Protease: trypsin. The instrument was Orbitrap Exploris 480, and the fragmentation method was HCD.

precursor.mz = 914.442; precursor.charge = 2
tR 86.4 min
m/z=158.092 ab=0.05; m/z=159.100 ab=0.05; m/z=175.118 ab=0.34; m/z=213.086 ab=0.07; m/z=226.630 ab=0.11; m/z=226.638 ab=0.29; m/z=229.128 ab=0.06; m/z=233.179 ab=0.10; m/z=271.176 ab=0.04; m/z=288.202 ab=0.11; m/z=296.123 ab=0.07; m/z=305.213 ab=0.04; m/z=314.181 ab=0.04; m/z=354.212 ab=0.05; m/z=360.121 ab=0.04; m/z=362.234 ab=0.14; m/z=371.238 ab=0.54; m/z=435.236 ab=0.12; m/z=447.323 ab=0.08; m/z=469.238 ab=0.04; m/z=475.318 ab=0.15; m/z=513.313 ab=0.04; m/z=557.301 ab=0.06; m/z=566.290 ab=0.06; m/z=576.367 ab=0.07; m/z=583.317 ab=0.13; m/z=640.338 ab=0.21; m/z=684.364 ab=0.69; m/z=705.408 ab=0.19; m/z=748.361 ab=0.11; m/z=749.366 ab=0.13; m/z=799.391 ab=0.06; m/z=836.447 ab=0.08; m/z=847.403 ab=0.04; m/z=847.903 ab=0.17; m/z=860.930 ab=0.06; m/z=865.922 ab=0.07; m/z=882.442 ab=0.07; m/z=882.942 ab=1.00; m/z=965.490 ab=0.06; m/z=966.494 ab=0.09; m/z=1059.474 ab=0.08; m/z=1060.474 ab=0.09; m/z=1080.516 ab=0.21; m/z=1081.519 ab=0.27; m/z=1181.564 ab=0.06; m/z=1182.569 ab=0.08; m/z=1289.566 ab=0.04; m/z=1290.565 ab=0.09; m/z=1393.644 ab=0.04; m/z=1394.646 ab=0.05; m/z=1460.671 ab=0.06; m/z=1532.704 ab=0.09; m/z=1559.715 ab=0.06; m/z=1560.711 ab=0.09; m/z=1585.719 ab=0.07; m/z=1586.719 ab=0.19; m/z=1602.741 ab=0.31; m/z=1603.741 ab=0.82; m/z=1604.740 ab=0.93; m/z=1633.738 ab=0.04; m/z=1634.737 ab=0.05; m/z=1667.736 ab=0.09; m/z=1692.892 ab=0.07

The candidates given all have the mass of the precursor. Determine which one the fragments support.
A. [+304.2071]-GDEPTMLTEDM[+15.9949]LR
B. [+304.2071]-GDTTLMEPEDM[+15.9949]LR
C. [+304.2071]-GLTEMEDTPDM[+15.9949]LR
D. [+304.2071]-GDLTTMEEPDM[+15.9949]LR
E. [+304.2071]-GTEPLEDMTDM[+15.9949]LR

The answer is C, [+304.2071]-GLTEMEDTPDM[+15.9949]LR.

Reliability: 0.99
Ions assigned:
mz,ion
175.118,y1
288.202,y2
435.236,y3
748.361,y6
362.234,b1
475.318,b2
576.367,b3
705.408,b4
836.447,b5
965.490,b6
1080.516,b7
1181.564,b8
1393.644,b10
158.092,y1-NH3
271.176,y2-NH3
371.238,y3-CH4SO
583.317,y5-CH4SO
684.364,y6-CH4SO
799.391,y7-CH4SO
1059.474,y9-CH4SO
1289.566,y11-CH4SO
447.323,a2
882.442,precursor-CH4SO^2
305.213,tag ion
1060.474,y9-CH4SO 13C
1081.519,b7 13C
1182.569,b8 13C
1394.646,b10 13C